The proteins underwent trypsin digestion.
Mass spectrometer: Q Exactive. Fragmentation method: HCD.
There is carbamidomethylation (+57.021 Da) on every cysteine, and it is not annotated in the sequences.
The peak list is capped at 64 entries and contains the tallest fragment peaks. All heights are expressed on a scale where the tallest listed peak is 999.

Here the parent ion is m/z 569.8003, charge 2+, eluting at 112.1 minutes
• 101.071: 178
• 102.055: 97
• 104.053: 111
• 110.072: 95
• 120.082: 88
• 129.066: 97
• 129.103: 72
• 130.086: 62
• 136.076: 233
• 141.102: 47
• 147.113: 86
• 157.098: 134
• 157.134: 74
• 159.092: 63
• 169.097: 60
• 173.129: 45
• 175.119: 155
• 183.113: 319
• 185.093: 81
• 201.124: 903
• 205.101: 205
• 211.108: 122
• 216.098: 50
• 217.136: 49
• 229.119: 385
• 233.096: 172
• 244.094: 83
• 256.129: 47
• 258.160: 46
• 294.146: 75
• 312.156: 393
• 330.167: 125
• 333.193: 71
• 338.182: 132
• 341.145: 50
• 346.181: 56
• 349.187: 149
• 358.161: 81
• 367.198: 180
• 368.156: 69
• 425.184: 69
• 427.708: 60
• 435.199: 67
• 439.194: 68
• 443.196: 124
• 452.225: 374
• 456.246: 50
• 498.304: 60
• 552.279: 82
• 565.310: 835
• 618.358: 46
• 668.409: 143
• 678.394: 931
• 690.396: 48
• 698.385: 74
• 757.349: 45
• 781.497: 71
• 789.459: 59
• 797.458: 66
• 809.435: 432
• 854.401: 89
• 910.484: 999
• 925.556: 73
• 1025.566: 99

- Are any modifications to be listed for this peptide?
  No.

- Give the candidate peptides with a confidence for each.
  EVTMLINYR
P(correct): 99%

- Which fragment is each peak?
  a1 (102.06); imm(M) (104.05); imm(Y) (136.08); y1 (175.12); a2 (201.12); internal-TM-CO (205.10); b2-H2O (211.11); b2 (229.12); internal-TM (233.10); b3-H2O (312.16); b3 (330.17); y2 (338.18); internal-TML (346.18); y3-NH3 (435.20); b4-H2O (443.20); y3 (452.23); y4 (565.31); y5 (678.39); y6 (809.44); y7 (910.48)

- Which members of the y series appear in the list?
  y1, y2, y3, y4, y5, y6 and y7.